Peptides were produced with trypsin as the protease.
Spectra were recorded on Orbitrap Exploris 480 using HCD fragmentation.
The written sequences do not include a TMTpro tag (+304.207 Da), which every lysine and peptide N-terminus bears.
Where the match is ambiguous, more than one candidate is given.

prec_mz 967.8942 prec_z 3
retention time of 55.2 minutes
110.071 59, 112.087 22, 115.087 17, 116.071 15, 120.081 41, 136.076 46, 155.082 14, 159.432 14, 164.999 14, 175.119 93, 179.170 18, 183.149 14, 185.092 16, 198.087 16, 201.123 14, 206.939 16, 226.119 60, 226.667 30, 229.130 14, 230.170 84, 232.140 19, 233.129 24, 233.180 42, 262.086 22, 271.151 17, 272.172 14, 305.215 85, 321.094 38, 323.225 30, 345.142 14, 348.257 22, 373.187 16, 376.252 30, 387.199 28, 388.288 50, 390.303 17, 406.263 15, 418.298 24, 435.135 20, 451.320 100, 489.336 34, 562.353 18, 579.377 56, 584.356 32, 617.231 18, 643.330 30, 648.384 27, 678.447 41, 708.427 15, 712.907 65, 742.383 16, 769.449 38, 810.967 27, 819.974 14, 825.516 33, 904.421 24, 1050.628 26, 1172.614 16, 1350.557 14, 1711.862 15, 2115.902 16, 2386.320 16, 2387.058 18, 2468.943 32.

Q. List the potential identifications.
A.
* LKAMDQEITVNPQFVQK - 0.98

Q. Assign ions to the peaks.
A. 120.081: Imm-F | 305.215: intact tag | 373.187: internal-PQF | 390.303: a1 | 418.298: b1 | 451.320: y1 | 562.353: y2-NH3 | 579.377: y2 | 584.356: b5(2+) | 648.384: b6(2+) | 678.447: y3 | 712.907: b7(2+) | 769.449: b8(2+) | 810.967: b9-H2O(2+) | 819.974: b9(2+) | 825.516: y4 | 1050.628: y6